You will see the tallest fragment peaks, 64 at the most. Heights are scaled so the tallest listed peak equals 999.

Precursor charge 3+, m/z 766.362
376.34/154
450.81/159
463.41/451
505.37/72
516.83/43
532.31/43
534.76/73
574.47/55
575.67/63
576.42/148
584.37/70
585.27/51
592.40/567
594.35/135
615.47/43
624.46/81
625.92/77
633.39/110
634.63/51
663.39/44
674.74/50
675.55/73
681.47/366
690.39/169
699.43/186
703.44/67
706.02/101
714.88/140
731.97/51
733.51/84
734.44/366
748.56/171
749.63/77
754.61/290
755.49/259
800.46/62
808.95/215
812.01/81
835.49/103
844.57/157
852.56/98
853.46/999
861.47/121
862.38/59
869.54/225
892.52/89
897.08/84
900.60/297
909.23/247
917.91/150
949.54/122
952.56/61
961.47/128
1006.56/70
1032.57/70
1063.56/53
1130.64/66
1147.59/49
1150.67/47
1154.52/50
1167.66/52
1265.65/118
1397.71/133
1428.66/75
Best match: (tmt)-SYNSPGGGGGSDYNYESK(tmt)
Posterior probability: 99%
Chemical formula: C93[13C]8H147N23[15N]2O36; Theoretical neutral mass: 2296.0650 Da; Matched intensity: 68%; Residues the ladder does not order: S1-N3, P5-G6
Interpreted peaks: {"b15^2+": 853.46, "y3": 592.40, "y2": 463.41, "b4": 681.47, "y16-H2O^2+": 900.60, "y4": 755.49, "b16-H2O^2+ or y16^2+": 909.23, "y5": 869.54, "y14^2+": 808.95, "b15-H2O^2+": 844.57, "y1": 376.34, "b16^2+": 917.91, "b13^2+": 714.88, "b3": 594.35, "b17^2+": 961.47, "b8": 949.54, "b12": 1265.65, "b12^2+": 633.39, "b6": 835.49, "b13-H2O^2+": 706.02, "y15^2+ or y5-NH3": 852.56, "b7": 892.52, "b12-H2O^2+": 624.46, "b13": 1428.66, "b9": 1006.56, "y6": 1032.57, "y11^2+": 703.44, "y7-NH3": 1130.64, "b17-H2O^2+": 952.56, "b10": 1063.56, "y12^2+": 731.97, "y10^2+": 674.74, "y7": 1147.59, "b11": 1150.67, "b4-H2O": 663.39, "b10^2+": 532.31, "y6^2+": 516.83}

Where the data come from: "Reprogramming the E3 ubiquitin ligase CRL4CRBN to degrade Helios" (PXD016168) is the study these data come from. The sample comes from Homo sapiens. The digest was prepared with trypsin. The peptide ions were fragmented by CID; the mass spectrometer was Orbitrap Fusion Lumos. Low-resolution MS/MS; allow 0.5 m/z on fragment masses.